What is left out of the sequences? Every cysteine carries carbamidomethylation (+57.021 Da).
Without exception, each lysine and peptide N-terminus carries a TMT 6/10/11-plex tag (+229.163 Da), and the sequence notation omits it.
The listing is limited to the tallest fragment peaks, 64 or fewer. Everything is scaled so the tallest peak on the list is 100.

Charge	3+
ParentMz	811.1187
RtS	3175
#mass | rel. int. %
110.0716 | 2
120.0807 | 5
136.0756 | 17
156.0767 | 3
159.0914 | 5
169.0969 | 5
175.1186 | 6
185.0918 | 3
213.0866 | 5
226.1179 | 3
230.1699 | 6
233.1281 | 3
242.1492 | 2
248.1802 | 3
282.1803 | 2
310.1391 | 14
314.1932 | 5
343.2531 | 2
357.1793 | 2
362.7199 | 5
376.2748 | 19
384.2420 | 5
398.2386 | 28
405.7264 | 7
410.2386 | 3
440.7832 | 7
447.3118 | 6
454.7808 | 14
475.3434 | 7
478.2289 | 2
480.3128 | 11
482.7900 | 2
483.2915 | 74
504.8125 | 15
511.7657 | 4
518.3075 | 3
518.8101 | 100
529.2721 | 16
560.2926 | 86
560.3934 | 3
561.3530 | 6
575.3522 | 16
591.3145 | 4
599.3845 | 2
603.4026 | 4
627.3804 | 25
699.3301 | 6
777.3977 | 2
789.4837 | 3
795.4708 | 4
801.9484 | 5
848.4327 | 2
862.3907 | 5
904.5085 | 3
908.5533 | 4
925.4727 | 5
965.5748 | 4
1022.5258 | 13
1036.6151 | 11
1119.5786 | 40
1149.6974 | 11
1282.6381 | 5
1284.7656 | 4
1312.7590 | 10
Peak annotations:
175.1186	y1
529.2721	y5
405.7264	y8^2+
925.4727	y9
1022.5258	y10
511.7657	y10^2+
1119.5786	y11
560.2926	y11^2+
1282.6381	y12
343.2531	b1
480.3128	b2
627.3804	b3
314.1932	b3^2+
362.7199	b4^2+
795.4708	b5
398.2386	b5^2+
908.5533	b6
454.7808	b6^2+
965.5748	b7
483.2915	b7^2+
1036.6151	b8
518.8101	b8^2+
1149.6974	b9
575.3522	b9^2+
1312.7590	b10
599.3845	a3
1284.7656	a10
169.0969	internal PA
185.0918	internal PD-CO
213.0866	internal PD
226.1179	internal PAG
242.1492	internal ALG
282.1803	internal PAL
310.1391	internal PPD
410.2386	internal PALGA
478.2289	internal PPDPA
591.3145	internal PPDPAL
110.0716	immonium H
120.0807	immonium F
136.0756	immonium Y
230.1699	intact tag
Peptide call: LHFPALGALYPPDPALPAGER
Confidence: confident, 99%
Modifications: only the fixed ones; Molecular formula: C112[13C]4H176N27[15N]O29; Explained intensity: 83%; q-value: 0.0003; Source protein: Riboflavin biosynthesis protein RibD (ribD, A0ABX6NDG7); Position in protein: 5-25; Organism: Oceanidesulfovibrio marinus; Observed mass: 2430.334 Da

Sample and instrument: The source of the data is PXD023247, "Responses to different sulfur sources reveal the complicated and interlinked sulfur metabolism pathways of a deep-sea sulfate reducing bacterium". Biological source: Oceanidesulfovibrio marinus. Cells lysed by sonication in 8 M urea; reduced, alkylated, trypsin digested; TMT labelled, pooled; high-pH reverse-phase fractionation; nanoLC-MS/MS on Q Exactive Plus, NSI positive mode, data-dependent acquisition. Conditions of this sample: run type: fraction series; strain: CS1; material: cells. Proteolysis: trypsin. Fragmentation was carried out by HCD, with Q Exactive Plus as the instrument.